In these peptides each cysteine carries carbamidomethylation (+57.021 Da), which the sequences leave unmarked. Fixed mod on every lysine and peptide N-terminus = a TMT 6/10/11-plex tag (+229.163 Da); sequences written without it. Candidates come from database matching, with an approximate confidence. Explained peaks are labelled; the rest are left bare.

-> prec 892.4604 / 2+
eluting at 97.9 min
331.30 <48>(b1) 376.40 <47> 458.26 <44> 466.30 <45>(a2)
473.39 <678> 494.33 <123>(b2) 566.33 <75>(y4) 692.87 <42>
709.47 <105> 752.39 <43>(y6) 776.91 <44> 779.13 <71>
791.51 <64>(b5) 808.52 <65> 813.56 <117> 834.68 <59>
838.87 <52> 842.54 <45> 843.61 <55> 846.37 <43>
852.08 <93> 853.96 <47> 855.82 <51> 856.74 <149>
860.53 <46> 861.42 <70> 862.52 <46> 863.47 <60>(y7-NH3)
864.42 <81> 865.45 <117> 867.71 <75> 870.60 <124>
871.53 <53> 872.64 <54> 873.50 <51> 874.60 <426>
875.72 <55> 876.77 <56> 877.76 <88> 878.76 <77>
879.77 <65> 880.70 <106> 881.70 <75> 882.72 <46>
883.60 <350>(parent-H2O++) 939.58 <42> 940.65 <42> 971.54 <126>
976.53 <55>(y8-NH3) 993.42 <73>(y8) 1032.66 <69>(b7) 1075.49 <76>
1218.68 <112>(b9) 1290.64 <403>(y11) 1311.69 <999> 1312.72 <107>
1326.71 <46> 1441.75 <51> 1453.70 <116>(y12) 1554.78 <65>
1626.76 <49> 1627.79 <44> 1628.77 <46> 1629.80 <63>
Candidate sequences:
1) TYPSLLQGEYNNR	almost certain
Chemical formula: C76[13C]4H123N20[15N]O25 | Explained intensity: 24% | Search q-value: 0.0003 | Species: Homo sapiens | Residues whose order the peaks leave open: P3-L5, L6-Q7, G8-E9, Y10-R13

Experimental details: Sample origin: Homo sapiens. Protein cleavage by trypsin. Measured on Orbitrap Fusion Lumos (CID). MS2 resolution: low (0.5 m/z tolerance).